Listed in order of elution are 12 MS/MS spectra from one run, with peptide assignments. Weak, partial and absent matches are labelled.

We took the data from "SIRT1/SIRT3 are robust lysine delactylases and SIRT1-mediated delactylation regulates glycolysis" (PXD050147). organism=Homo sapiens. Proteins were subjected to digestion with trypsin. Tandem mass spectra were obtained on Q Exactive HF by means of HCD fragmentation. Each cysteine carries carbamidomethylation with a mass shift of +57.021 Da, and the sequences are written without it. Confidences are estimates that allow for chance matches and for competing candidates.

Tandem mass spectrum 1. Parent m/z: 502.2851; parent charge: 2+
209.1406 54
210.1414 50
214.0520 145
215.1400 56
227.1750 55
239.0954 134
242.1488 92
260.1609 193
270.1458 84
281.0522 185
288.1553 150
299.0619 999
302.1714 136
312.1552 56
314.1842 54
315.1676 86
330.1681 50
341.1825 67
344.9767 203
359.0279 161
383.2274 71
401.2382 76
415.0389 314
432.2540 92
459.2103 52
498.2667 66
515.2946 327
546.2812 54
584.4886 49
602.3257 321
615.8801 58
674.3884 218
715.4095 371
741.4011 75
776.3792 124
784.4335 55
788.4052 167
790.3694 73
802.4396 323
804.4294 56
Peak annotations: 260.1609 -> a2, 270.1458 -> b2-H2O, 288.1553 -> b2, 341.1825 -> int. SPGV, 383.2274 -> b3-H2O, 401.2382 -> b3, 498.2667 -> y5-NH3, 515.2946 -> y5, 602.3257 -> y6, 715.4095 -> y7, 784.4335 -> y8-H2O, 802.4396 -> y8
Call: K(lac)SLSPGVSR at M+1 (0.90)
Matched intensity: 35% | Order taken from the database: P5-R9

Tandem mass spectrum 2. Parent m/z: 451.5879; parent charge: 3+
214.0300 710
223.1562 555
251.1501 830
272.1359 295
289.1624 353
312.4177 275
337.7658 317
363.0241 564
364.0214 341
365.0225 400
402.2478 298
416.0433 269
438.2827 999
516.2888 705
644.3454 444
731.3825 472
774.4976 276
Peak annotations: 223.1562 -> a2, 251.1501 -> b2, 272.1359 -> y2-NH3, 289.1624 -> y2, 402.2478 -> y3, 516.2888 -> y4, 644.3454 -> y6, 731.3825 -> y7
Call: HLIGK(lac)SGANINR at M+1 (0.90)
Matched intensity: 49% | Order taken from the database: H1-L2, I3-K5, G7-A8, N11-R12

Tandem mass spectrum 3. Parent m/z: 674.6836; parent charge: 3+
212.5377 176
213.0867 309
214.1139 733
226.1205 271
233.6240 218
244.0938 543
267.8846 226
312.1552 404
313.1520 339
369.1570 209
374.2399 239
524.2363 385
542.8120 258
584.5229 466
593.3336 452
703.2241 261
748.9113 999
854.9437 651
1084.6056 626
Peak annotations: 213.0867 -> int. PD, 226.1205 -> int. PQ, 312.1552 -> int. DPV, 313.1520 -> b3, 524.2363 -> int. PDPVD, 542.8120 -> y9(2+), 593.3336 -> y10(2+), 748.9113 -> y13(2+), 854.9437 -> y15(2+), 1084.6056 -> y9
Call: SPQPDPVDTPASTK(lac)QRPK at M+1 (0.35)

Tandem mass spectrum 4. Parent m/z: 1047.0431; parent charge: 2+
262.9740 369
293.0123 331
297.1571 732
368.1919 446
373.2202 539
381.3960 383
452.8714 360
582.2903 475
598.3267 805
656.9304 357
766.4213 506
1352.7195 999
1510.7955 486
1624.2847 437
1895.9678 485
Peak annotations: 297.1571 -> int. PAQ, 368.1919 -> int. PAQA, 373.2202 -> y3, 582.2903 -> b6, 598.3267 -> y6, 766.4213 -> y8, 1352.7195 -> y13, 1510.7955 -> y15, 1895.9678 -> y19
Call: VPAQAN(deam)GTPTTK(lac)SPAPGAPTR at M+1 (0.35)

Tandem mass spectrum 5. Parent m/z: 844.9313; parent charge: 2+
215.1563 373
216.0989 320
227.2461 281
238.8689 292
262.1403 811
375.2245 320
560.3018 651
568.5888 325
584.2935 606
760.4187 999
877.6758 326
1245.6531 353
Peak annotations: 216.0989 -> int. SQ, 262.1403 -> y2, 375.2245 -> y3, 560.3018 -> y5, 760.4187 -> y6, 1245.6531 -> y10
Call: LGGSQEDQIK(lac)NAIDK at M+1 (0.40)

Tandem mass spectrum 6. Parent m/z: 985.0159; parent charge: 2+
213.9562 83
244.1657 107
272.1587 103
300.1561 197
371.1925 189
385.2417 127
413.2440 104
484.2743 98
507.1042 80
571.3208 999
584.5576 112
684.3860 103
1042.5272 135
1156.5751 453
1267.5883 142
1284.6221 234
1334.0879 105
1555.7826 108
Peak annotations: 272.1587 -> a3, 300.1561 -> b3, 385.2417 -> a4, 413.2440 -> b4, 484.2743 -> b5, 571.3208 -> y5, 684.3860 -> b6, 1042.5272 -> y12, 1156.5751 -> y14, 1267.5883 -> y15-NH3, 1284.6221 -> y15, 1555.7826 -> y17
Call: GEIIAK(lac)QGGGGGGGSVPGIER at M+1 (0.40)

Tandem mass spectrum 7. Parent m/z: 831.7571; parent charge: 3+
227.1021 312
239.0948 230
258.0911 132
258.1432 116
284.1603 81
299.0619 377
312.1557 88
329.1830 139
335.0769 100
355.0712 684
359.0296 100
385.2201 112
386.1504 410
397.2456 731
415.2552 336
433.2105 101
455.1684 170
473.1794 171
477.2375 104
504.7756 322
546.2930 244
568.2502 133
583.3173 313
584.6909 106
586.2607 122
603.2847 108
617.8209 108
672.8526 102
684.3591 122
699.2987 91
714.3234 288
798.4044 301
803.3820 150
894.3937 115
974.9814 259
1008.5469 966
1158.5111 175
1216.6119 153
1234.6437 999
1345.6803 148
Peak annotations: 227.1021 -> int. PE, 258.0911 -> int. PC, 329.1830 -> int. QSL, 385.2201 -> y3, 386.1504 -> int. PCQ, 397.2456 -> b3-H2O, 415.2552 -> b3, 433.2105 -> int. TK(lac)M, 473.1794 -> int. PCQS, 504.7756 -> y9(2+), 546.2930 -> b4, 583.3173 -> y5, 586.2607 -> int. PCQSL, 617.8209 -> y11(2+), 672.8526 -> y12-H2O(2+), 684.3591 -> y6, 714.3234 -> int. PCQSLQ, 798.4044 -> y7, 803.3820 -> b6, 1008.5469 -> y9, 1216.6119 -> y11-H2O, 1234.6437 -> y11, 1345.6803 -> y12-NH3
Call: ITK(lac)MPCQSLQPEPINTPTHTK (0.40)

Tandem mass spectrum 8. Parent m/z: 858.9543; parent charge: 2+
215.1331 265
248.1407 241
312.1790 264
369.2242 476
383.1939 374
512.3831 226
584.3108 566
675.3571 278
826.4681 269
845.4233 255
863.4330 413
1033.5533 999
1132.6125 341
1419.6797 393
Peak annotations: 312.1790 -> y2, 675.3571 -> y4, 845.4233 -> y6-H2O, 863.4330 -> y6, 1033.5533 -> y8, 1132.6125 -> y9, 1419.6797 -> y12
Call: ALIGDDVGLTSYK(lac)HR (0.40)

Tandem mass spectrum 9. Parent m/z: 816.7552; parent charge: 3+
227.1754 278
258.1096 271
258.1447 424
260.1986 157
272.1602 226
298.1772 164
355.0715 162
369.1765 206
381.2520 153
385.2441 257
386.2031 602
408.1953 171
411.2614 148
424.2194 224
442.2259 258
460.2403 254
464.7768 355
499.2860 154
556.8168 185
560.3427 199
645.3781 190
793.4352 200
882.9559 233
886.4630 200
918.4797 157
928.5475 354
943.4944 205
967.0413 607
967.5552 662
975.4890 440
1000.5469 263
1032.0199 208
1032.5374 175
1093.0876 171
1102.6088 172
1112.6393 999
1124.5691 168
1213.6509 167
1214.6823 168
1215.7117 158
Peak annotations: 258.1447 -> b2, 369.1765 -> b3-NH3, 386.2031 -> b3, 408.1953 -> y3, 442.2259 -> y7(2+), 499.2860 -> b4, 882.9559 -> y15(2+), 918.4797 -> y16(2+), 943.4944 -> y17-CH4SO(2+), 975.4890 -> y17(2+), 1032.0199 -> y18(2+), 1124.5691 -> y20(2+)
Call: K(lac)GQLNADEISLRPAQSFLM(ox)NK (0.40)

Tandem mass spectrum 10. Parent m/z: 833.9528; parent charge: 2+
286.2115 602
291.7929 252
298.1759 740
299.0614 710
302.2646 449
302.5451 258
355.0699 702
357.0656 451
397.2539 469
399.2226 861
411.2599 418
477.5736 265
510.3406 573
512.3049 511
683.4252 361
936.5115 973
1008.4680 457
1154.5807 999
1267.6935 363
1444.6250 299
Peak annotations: 298.1759 -> int. PK(lac), 397.2539 -> y3, 399.2226 -> b3, 411.2599 -> int. PK(lac)I, 510.3406 -> y4, 512.3049 -> b4, 936.5115 -> y8, 1154.5807 -> y10
Call: TPK(lac)ISMPDVDLHLK at M+1 (0.40)

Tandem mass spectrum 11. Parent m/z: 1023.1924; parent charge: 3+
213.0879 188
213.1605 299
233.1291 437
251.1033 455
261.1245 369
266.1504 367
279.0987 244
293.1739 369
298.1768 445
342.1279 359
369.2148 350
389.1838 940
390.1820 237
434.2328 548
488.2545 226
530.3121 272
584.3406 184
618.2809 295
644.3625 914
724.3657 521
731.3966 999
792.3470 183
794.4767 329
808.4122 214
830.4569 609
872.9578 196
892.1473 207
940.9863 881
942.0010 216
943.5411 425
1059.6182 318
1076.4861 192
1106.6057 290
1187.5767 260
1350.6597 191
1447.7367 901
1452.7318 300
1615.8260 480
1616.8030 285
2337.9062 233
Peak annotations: 213.0879 -> int. DP, 213.1605 -> int. LV, 251.1033 -> a2, 266.1504 -> int. PPA, 279.0987 -> b2, 298.1768 -> int. PK(lac), 342.1279 -> int. PDE, 369.2148 -> int. PK(lac)A, 434.2328 -> y4, 584.3406 -> int. PK(lac)ASK, 644.3625 -> y6, 724.3657 -> y13(2+), 731.3966 -> y7, 808.4122 -> y15(2+), 830.4569 -> y8, 892.1473 -> y25(3+), 940.9863 -> y18(2+), 943.5411 -> y9, 1106.6057 -> y10, 1187.5767 -> b10, 1350.6597 -> y12, 1447.7367 -> y13, 1452.7318 -> b13, 1615.8260 -> y15
Call: DYDPK(lac)ASKPLPPAPAPDEYLVSPITGEK (0.25); DYDPKASK(lac)PLPPAPAPDEYLVSPITGEK (0.15)
The peaks do not settle the modification site.

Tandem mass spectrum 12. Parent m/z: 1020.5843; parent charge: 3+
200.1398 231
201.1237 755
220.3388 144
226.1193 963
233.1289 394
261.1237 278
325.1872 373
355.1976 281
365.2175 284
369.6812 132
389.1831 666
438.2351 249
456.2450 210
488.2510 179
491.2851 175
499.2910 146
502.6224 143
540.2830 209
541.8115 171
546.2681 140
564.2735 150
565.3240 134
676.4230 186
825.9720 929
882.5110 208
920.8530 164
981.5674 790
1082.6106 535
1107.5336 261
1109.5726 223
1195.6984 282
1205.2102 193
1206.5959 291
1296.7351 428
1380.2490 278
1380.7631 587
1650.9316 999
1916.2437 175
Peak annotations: 201.1237 -> b2, 226.1193 -> int. PQ, 325.1872 -> int. VPQ, 355.1976 -> int. PGK(lac), 456.2450 -> int. PGK(lac)T, 491.2851 -> y8(2+), 541.8115 -> y9(2+), 676.4230 -> y5, 825.9720 -> y14(2+), 882.5110 -> y15(2+), 981.5674 -> y8, 1082.6106 -> y9, 1195.6984 -> y10, 1296.7351 -> y11, 1380.2490 -> y25(2+), 1650.9316 -> y14
Call: SLVPQVSQATGVQLPGK(lac)TITPAHFQLLR at M+1 (0.35)